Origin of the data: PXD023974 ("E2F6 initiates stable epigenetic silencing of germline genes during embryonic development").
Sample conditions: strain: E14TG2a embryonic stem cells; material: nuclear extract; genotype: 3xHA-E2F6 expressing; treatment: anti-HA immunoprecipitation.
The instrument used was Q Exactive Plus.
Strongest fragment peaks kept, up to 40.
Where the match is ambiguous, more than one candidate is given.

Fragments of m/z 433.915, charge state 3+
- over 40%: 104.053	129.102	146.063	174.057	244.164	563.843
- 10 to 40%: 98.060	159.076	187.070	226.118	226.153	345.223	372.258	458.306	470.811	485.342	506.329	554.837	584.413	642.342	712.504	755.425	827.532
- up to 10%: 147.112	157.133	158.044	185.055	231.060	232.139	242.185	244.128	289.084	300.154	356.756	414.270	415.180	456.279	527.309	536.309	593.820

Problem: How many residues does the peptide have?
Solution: A total of 11 residues.

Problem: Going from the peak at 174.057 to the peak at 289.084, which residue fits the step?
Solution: Difference 115.027, in line with aspartate (D) (residue mass 115.027).

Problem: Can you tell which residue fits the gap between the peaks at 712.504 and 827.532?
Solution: A gap of 115.028 fits aspartate (D), residue mass 115.027.

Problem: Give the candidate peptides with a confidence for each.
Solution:
1. [+42.0106]-MDALDKVLKPK (99%)

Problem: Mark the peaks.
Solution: 104.053 [M immonium] | 129.102 [y1-18] | 146.063 [a1] | 147.112 [y1] | 159.076 [int DA-28] | 174.057 [b1] | 187.070 [int DA] | 226.153 [y2-18] | 242.185 [int LK] | 244.128 [int DK] | 244.164 [y2] | 289.084 [b2] | 300.154 [int DAL] | 356.756 [y6^2+] | 372.258 [y3] | 414.270 [y7^2+] | 415.180 [int DALD] | 456.279 [int LDKV] | 470.811 [y8^2+] | 485.342 [y4] | 506.329 [y9^2+] | 554.837 [y10-18^2+] | 563.843 [y10^2+] | 584.413 [y5] | 712.504 [y6] | 827.532 [y7]